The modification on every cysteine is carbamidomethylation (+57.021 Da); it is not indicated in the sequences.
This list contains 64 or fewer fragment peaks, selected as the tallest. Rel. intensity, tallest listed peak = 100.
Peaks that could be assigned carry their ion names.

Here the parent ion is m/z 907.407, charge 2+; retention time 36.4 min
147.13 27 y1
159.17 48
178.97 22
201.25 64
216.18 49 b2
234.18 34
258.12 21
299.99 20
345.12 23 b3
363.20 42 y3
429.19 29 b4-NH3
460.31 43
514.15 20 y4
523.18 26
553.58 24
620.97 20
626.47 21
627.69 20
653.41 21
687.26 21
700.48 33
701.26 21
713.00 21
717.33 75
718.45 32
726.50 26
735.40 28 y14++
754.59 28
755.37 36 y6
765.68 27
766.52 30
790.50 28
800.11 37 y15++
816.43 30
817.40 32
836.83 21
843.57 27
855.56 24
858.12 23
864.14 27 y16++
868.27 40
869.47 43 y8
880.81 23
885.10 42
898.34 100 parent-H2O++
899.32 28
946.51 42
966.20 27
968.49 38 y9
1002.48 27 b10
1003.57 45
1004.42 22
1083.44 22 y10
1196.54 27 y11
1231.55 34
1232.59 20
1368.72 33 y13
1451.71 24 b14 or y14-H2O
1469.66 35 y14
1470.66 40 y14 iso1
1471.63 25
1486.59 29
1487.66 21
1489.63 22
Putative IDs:
1. SQETGDLDVGGLQETDK plus a sodium ion in place of a proton (+21.982 Da), site not determined (confidence 90%)
Neutral mass: 1812.799 Da

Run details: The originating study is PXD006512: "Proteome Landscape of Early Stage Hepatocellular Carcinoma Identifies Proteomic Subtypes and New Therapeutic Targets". The sample material stems from Homo sapiens. Proteomic profiling of tumor and paired non-tumor liver tissues from patients with early-stage hepatocellular carcinoma, used to define proteomic subtypes with different clinical outcomes and candidate therapeutic targets. Each sample was pre-fractionated and analysed label-free. Protease: trypsin. For these measurements the instrument was Orbitrap Fusion and fragmentation was done by HCD. MS2 resolution: low (0.5 m/z tolerance).